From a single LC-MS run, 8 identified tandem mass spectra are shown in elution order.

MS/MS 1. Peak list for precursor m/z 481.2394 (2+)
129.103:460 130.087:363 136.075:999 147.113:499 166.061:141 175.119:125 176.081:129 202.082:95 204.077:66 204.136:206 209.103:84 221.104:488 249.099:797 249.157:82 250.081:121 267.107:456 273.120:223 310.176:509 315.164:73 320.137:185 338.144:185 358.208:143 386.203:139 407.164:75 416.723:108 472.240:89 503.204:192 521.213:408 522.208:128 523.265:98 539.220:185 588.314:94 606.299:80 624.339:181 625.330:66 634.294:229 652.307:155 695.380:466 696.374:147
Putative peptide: EHASNIYK
Posterior probability: 0.99
Modifications: none
Monoisotopic mass: 960.4665 Da
Mass error: -2.3 ppm
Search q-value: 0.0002
Matched peaks: y1-H2O at 129.103, y1-NH3 at 130.087, Imm-Y at 136.075, y1 at 147.113, int(SN) at 202.082, int(HA) at 209.103, b2-H2O at 249.099, b2 at 267.107, int(ASN) at 273.120, y2 at 310.176, b3-H2O at 320.137, b3 at 338.144, int(ASNI) at 386.203, b4-H2O at 407.164, y7(2+) at 416.723, parent-H2O(2+) at 472.240, b5-H2O at 521.213, b5 at 539.220, y5 at 624.339, b6-H2O at 634.294, b6 at 652.307, y6 at 695.380

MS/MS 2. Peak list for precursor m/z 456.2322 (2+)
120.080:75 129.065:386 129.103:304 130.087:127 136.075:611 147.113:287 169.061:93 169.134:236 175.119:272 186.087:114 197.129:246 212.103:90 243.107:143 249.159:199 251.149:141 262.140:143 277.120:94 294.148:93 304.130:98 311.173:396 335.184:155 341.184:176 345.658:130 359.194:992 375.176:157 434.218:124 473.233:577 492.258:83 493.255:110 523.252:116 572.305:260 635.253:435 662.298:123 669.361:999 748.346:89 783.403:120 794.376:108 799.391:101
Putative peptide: GANPVNPDK
Posterior probability: 0.99
Modifications: none
Monoisotopic mass: 910.4508 Da
Mass error: -1.1 ppm
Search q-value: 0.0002
Matched peaks: b2 at 129.065, y1-H2O at 129.103, y1-NH3 at 130.087, y1 at 147.113, int(PV-CO) at 169.134, int(AN) at 186.087, int(PV) at 197.129, int(NP) at 212.103, b3 at 243.107, y2 at 262.140, int(NPV) at 311.173, y6(2+) at 335.184, y3-H2O at 341.184, y3 at 359.194, y4 at 473.233, int(PVNPD) at 523.252, y5 at 572.305, y6 at 669.361, y7 at 783.403

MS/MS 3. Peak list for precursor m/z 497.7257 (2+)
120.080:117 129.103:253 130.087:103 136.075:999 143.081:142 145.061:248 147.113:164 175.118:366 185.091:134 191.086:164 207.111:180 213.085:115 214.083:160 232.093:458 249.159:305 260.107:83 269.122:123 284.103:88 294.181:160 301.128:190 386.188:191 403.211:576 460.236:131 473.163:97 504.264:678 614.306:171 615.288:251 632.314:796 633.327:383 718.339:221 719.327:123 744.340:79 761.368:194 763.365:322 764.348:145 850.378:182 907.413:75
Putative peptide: SGSMQTPMR
Posterior probability: 0.99
Modifications: none
Monoisotopic mass: 993.4372 Da
Mass error: -0.3 ppm
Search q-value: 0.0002
Matched peaks: b2 at 145.061, y1 at 175.118, b3-H2O at 214.083, b3 at 232.093, int(MQ) at 260.107, y3-NH3 at 386.188, y3 at 403.211, y4 at 504.264, y5-H2O at 614.306, y5-NH3 at 615.288, y5 at 632.314, y6 at 763.365, y7 at 850.378, y8 at 907.413

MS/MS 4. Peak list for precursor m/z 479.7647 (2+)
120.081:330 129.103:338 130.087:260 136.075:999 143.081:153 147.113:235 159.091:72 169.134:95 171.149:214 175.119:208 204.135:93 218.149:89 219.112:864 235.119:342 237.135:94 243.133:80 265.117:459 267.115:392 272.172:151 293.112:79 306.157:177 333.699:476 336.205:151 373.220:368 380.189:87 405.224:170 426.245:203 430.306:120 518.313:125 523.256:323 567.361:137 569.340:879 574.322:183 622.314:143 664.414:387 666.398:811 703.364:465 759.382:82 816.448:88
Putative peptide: AALEQDLAK
Posterior probability: 0.90
Modifications: none
Monoisotopic mass: 957.5131 Da
Mass error: +1.8 ppm
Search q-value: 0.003
Matched peaks: y1-H2O at 129.103, y1-NH3 at 130.087, b2 at 143.081, y1 at 147.113, y2 at 218.149, y5 at 574.322, y6 at 703.364, y7 at 816.448

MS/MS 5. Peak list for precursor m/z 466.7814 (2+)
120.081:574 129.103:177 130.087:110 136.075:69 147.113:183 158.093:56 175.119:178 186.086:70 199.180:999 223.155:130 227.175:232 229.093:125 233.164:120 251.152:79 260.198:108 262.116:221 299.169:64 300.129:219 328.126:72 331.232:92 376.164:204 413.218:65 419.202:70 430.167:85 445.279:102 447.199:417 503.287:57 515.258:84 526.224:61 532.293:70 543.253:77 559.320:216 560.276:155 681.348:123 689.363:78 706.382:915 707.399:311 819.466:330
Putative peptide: ILFNNAIK
Posterior probability: 0.99
Modifications: none
Monoisotopic mass: 931.5491 Da
Mass error: -0.9 ppm
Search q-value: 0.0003
Matched peaks: Imm-F at 120.081, y1-H2O at 129.103, y1-NH3 at 130.087, y1 at 147.113, int(NA-CO) at 158.093, int(NA) at 186.086, a2 at 199.180, b2 at 227.175, int(NN) at 229.093, y2 at 260.198, int(FN) at 262.116, int(NAI) at 299.169, int(NNA) at 300.129, y3 at 331.232, int(FNN) at 376.164, y4 at 445.279, int(FNNA) at 447.199, y5 at 559.320, y6-NH3 at 689.363, y6 at 706.382, y7 at 819.466

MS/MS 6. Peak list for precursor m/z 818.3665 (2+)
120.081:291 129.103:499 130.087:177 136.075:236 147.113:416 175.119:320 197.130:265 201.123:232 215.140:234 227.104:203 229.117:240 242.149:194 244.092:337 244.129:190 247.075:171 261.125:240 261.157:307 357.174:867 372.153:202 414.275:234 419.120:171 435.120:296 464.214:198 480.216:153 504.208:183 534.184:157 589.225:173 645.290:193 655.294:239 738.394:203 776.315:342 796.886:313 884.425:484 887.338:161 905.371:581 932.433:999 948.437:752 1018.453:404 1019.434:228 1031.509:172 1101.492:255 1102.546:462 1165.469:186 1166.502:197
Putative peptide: GDM[Oxidation]DVAVPEIEGEMK
Posterior probability: 0.90
Modifications: oxidation on M3
Monoisotopic mass: 1634.7168 Da
Mass error: +1.0 ppm
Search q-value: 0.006
Matched peaks: y1-H2O at 129.103, y1-NH3 at 130.087, y1 at 147.113, y2-NH3 at 261.125, b4 at 435.120, y4 at 464.214, b5 at 534.184, int(PEIEGE) at 655.294, y8 at 932.433, y9 at 1031.509, y10 at 1102.546

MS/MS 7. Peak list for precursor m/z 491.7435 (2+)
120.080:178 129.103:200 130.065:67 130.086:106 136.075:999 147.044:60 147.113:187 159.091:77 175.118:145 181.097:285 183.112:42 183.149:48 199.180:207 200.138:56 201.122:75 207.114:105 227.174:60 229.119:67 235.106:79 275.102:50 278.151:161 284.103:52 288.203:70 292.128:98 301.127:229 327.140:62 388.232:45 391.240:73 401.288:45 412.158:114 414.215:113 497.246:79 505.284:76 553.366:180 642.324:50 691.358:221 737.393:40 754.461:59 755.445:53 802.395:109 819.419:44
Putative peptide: YQWNIMK
Posterior probability: 0.99
Modifications: none
Monoisotopic mass: 981.4742 Da
Mass error: -1.8 ppm
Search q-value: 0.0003
Matched peaks: y1-H2O at 129.103, y1-NH3 at 130.086, Imm-Y at 136.075, y1 at 147.113, Imm-W at 159.091, b2-NH3 at 275.102, y2 at 278.151, b2 at 292.128, int(WN) at 301.127, y3 at 391.240, int(WNI) at 414.215, y4 at 505.284, y5 at 691.358, y6-NH3 at 802.395, y6 at 819.419

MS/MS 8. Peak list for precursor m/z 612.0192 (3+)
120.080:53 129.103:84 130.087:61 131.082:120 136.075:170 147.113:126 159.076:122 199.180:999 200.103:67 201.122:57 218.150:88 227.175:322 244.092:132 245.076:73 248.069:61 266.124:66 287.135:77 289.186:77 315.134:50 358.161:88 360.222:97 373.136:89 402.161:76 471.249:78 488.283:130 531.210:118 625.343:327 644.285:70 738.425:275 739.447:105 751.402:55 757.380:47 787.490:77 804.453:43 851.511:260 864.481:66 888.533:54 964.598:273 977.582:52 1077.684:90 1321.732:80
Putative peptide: LLSAQDEILLLHQAAAK
Posterior probability: 0.99
Modifications: none
Monoisotopic mass: 1833.0360 Da
Mass error: -0.1 ppm
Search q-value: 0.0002
Matched peaks: y1-H2O at 129.103, y1-NH3 at 130.087, int(SA-CO) at 131.082, y1 at 147.113, int(SA) at 159.076, a2 at 199.180, int(AQ) at 200.103, y2-NH3 at 201.122, y2 at 218.150, b2 at 227.175, int(QD) at 244.092, int(DE) at 245.076, int(HQ) at 266.124, int(SAQ) at 287.135, y3 at 289.186, int(DEI) at 358.161, y4 at 360.222, int(QDE) at 373.136, int(SAQD) at 402.161, y5-NH3 at 471.249, y5 at 488.283, y6 at 625.343, y7 at 738.425, b7 at 757.380, y15(2+) at 804.453, y8 at 851.511, y9 at 964.598, y10 at 1077.684, y12 at 1321.732

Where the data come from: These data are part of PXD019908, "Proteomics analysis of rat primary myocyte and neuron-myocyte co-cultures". The specimen is from Rattus norvegicus. Sample details: material: neonatal cardiomyocyte and sympathetic neuron co-culture cells; treatment: co-culture with sympathetic stellate neurons. Digestion: trypsin. Acquired on Q Exactive.